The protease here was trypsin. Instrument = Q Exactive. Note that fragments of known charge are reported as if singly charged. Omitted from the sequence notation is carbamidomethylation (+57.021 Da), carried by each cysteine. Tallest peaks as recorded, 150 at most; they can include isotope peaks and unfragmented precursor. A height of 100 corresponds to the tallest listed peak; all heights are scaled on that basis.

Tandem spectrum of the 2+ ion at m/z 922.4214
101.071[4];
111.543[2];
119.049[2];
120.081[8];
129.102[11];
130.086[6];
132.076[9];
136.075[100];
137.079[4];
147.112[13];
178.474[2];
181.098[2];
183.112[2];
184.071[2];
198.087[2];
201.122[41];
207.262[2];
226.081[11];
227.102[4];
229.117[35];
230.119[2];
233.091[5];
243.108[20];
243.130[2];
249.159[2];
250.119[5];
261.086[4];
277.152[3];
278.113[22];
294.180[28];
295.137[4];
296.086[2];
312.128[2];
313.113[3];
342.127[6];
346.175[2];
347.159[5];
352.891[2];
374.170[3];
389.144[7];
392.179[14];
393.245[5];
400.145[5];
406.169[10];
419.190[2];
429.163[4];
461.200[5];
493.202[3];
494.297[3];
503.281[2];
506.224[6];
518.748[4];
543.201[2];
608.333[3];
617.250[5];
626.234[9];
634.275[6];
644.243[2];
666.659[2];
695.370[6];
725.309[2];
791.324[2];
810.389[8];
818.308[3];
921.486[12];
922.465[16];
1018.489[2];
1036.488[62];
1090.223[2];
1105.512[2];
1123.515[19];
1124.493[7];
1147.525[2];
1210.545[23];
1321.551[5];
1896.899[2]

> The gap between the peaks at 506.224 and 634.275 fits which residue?
Peak-to-peak difference 128.051; matches glutamine (Q), residue mass 128.059.

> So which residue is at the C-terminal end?
Residue: lysine (K).

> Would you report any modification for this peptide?
Modifications to report: none.

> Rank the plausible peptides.
DLYNQSSPEDSNTVFK (99%)

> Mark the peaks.
101.071 [Q immonium], 120.081 [F immonium], 129.102 [y1-H2O], 130.086 [y1-NH3], 136.075 [Y immonium], 137.079 [Y immonium+i], 147.112 [y1], 201.122 [a2], 227.102 [internal PE], 229.117 [b2], 230.119 [b2+i], 243.108 [internal NQ], 250.119 [internal YN-CO], 277.152 [y2-NH3], 278.113 [internal YN], 294.180 [y2], 342.127 [internal PED], 374.170 [b3-H2O], 392.179 [b3], 393.245 [y3], 406.169 [internal YNQ], 493.202 [internal YNQS], 494.297 [y4], 506.224 [b4], 518.748 [y9^2], 543.201 [internal PEDSN], 608.333 [y5], 617.250 [b5-NH3], 634.275 [b5], 695.370 [y6], 791.324 [b7-NH3], 810.389 [y7], 1018.489 [y9-H2O], 1036.488 [y9], 1105.512 [y10-H2O], 1123.515 [y10], 1210.545 [y11]

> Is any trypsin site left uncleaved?
There are none.

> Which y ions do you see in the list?
y1, y2, y3, y4, y5, y6, y7, y9, y10 and y11.